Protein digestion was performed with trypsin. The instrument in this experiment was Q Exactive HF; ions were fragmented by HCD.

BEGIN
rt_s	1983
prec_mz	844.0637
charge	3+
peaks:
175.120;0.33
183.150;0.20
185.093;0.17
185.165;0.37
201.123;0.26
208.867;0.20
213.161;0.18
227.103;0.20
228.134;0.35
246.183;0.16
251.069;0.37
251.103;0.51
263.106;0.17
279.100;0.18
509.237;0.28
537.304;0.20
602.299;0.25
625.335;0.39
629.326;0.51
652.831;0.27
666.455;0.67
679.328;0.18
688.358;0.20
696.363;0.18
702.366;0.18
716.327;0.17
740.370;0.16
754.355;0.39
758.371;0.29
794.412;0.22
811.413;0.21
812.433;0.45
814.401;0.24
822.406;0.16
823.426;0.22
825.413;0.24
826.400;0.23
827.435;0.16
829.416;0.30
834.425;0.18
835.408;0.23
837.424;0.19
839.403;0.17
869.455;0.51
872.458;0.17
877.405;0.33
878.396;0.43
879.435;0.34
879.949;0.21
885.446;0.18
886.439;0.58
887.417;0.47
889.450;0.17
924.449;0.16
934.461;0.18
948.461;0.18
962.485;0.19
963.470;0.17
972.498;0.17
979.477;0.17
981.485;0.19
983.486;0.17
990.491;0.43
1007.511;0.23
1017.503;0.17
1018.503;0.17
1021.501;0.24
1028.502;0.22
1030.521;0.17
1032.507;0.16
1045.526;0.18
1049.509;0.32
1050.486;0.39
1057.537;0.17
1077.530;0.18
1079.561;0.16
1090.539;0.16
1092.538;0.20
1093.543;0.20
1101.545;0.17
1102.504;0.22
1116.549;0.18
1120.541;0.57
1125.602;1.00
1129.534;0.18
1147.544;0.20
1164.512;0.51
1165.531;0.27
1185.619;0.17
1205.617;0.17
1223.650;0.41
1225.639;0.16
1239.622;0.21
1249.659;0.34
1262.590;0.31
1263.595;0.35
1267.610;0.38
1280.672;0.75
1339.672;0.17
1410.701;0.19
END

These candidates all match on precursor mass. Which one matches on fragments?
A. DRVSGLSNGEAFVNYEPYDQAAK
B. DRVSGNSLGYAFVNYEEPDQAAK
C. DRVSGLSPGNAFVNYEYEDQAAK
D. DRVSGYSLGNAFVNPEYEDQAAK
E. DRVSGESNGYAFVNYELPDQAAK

The answer is B. Matched b and y fragment ions: 3 for A, 13 for B, 3 for C, 6 for D and 1 for E.

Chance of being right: 99%
What each peak is: 201.123 y2-NH3 | 629.326 y6 | 716.327 b7 | 740.370 y7-H2O | 758.371 y7 | 811.413 b8-H2O | 822.406 b15^2 | 829.416 b8 | 878.396 b16-NH3^2 | 886.439 b9 | 887.417 y8 | 1049.509 b10 | 1050.486 y9 | 1120.541 b11 | 1164.512 y10 | 1239.622 a12 | 1263.595 y11 | 1267.610 b12